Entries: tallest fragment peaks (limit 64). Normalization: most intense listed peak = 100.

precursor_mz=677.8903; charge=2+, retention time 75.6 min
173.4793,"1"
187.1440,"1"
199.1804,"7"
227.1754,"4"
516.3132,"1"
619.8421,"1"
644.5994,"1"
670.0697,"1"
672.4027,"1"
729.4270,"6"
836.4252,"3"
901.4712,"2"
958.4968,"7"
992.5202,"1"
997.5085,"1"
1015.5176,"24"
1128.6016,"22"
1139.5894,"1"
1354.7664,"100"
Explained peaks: 199.1804 [a2+], 227.1754 [b2+], 516.3132 [y4+], 672.4027 [y6+], 729.4270 [y7+], 901.4712 [y9+], 958.4968 [y10+], 997.5085 [y11-H2O+], 1015.5176 [y11+], 1128.6016 [y12+], 1354.7664 [parent+]
Suggested sequence: LIIGGGDGGVLREV
Certainty: almost certain, 99%
Other possibilities: none close
PTMs: none; Monoisotopic mass: 1353.7616 Da; Precursor mass error: +3.3 ppm; Bond coverage: 7 of 13; Observed mass: 1353.766 Da; Order taken from the database: G6-D7, G9-V10, L11-V14

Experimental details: Source species: Homo sapiens. Recorded for this sample: run type: fraction series; strain: SK-N-MC expressing HLA-A*02:01; material: cells; health: Ewing sarcoma; treatment: untreated; extract: HLA class I peptides (bb7.2 immunoprecipitation); fraction: 6. Prep note: protease digestion skipped. Tandem mass spectra were obtained on Orbitrap Fusion.